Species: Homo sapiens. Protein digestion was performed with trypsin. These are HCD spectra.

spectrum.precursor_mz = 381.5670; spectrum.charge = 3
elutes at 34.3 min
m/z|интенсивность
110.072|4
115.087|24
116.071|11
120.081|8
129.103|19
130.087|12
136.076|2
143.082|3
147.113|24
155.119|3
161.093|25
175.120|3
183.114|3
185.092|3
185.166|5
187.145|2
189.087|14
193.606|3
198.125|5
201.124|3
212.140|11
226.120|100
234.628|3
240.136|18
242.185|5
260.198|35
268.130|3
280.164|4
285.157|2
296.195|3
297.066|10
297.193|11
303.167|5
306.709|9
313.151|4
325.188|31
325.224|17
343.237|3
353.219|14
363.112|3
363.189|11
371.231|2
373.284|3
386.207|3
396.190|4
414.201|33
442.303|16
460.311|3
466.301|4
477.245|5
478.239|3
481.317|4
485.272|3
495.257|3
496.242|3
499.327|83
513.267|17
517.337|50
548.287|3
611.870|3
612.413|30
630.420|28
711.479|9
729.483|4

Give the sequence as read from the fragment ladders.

For precursor m/z 381.5670 and charge 3+: neutral mass 1141.679 Da.

Stepping through the y ions from the C-terminus, beginning from water plus a proton (19.018):
y1 147.113: +128.095 = K
y2 260.198: +113.085 = L/I
y3 373.284: +113.086 = L/I
y4 460.311: +87.027 = S
y5 517.337: +57.026 = G
y6 630.420: +113.083 = L/I
y7 729.483: +99.063 = V
Delta mass, final y ion to intact peptide (MH+): 413.20 = a stretch that the mass alone does not identify

b series from the N-terminal end, starting value H+ (1.007):
b2 189.087: +188.080 = a gap (could be G + M, or S + T, in either order)
b4 414.201: +225.114 = a gap (could be P + Q, in either order)
b5 513.267: +99.066 = V

Putting the steps together: (188.080 Da)(225.114 Da)VLGSLLK. This is not a full sequence. Any L could be I.

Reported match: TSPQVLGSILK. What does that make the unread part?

188.080 Da is TS, whose residues add up to 188.080.
225.114 Da is PQ, whose residues add up to 225.111.
Whole peptide: calculated 1141.671 Da, measured 1141.679.

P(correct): 99%
Annotated peaks:
- 129.103: y1-18
- 130.087: y1-17
- 147.113: y1
- 161.093: a2
- 183.114: int. SI-18
- 185.092: int. SP
- 187.145: y3^2
- 189.087: b2
- 198.125: int. PQ-28
- 201.124: int. SI
- 226.120: int. PQ
- 242.185: y2-18
- 260.198: y2
- 268.130: b3-18
- 306.709: y6-18^2
- 313.151: int. SPQ
- 325.188: int. PQV
- 371.231: int. LGSI
- 373.284: y3
- 386.207: a4
- 396.190: b4-18
- 414.201: b4
- 442.303: y4-18
- 460.311: y4
- 485.272: a5
- 495.257: b5-18
- 496.242: b5-17
- 499.327: y5-18
- 513.267: b5
- 517.337: y5
- 612.413: y6-18
- 630.420: y6
- 711.479: y7-18
- 729.483: y7